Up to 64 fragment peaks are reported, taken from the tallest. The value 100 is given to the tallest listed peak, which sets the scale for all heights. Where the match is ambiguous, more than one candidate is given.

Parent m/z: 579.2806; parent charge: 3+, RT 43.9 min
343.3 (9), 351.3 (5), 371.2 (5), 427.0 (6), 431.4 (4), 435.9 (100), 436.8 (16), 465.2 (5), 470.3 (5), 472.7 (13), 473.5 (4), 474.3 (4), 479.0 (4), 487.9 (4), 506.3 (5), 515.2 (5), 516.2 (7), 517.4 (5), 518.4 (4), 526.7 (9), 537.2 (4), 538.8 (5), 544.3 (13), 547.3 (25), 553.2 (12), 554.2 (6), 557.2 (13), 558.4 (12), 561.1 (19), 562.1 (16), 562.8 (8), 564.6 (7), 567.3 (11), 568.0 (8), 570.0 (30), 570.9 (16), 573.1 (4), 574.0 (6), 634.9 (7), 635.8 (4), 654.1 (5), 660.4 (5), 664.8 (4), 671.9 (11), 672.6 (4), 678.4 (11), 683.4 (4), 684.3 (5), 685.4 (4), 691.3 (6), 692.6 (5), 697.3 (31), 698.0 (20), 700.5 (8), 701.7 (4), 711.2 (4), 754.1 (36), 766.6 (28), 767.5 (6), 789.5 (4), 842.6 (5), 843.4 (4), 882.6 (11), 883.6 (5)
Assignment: NDISSHPPVEGSYAPR(+10.01)
Conf.: 98%
Formula: C68[13C]6H112N18[15N]4O26
Bonds covered: 6 of 15
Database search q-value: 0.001
Organism: Mus musculus
Neutral mass: 1734.820 Da
Ions assigned:
  343.3 b3
  435.9 y8-18^2
  516.2 y4
  567.3 b11^2
  660.4 y6
  697.3 y13^2
  754.1 y14^2
  789.5 y7

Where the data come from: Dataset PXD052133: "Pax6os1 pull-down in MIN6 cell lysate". Derived from Mus musculus. The sample: strain: MIN6; material: cell lysate; treatment: RNA pull-down; bait: Pax6os1 (heavy) mixed with Slc16a1 3' UTR control (light). The digesting enzyme was trypsin. These are CID spectra acquired on Orbitrap Fusion. Fragment m/z values are accurate only to about 0.5.